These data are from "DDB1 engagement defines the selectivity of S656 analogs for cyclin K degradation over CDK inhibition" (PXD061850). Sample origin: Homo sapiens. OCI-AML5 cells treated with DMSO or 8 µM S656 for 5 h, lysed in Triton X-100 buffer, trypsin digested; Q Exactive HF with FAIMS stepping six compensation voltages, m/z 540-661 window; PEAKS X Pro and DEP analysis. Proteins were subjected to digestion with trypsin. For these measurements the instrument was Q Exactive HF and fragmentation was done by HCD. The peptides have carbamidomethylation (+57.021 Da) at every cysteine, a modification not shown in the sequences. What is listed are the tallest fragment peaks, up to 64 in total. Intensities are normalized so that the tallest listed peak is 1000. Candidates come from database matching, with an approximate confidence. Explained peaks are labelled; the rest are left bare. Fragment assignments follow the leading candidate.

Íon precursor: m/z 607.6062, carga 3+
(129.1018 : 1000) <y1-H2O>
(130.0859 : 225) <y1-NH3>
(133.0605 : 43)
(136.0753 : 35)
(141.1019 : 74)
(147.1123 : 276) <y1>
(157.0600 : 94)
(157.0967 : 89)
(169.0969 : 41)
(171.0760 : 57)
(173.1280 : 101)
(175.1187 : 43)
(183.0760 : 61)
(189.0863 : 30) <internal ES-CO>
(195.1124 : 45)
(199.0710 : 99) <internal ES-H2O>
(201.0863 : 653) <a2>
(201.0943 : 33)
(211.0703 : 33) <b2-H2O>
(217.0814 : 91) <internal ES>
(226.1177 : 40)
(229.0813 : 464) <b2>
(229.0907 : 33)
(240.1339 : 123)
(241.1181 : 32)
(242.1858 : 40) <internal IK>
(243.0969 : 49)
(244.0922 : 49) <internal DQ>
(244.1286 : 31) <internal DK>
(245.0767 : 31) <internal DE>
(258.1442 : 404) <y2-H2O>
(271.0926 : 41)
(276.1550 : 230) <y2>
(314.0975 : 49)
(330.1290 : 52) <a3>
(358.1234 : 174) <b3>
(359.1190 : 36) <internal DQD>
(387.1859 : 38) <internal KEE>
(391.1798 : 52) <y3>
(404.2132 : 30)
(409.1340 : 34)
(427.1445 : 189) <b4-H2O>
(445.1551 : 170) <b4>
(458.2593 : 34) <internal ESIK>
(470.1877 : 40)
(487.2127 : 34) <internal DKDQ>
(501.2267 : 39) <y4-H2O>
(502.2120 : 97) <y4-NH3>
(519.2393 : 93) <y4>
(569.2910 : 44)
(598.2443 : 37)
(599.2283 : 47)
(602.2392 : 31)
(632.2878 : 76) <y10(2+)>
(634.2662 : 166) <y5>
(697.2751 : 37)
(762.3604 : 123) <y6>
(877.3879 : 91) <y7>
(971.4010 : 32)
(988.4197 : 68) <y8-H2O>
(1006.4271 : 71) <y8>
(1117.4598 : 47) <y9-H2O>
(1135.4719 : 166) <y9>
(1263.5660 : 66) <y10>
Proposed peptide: [+26.0157]-SDESIKEEDKDQDEK
P(correct): 90%
Modified residues: an acetaldehyde adduct on the N-terminus; Calculated mass: 1819.7959 Da; Precursor mass error: +0.5 ppm; Observed mass: 1819.797 Da; Residues whose order the peaks leave open: S1-D2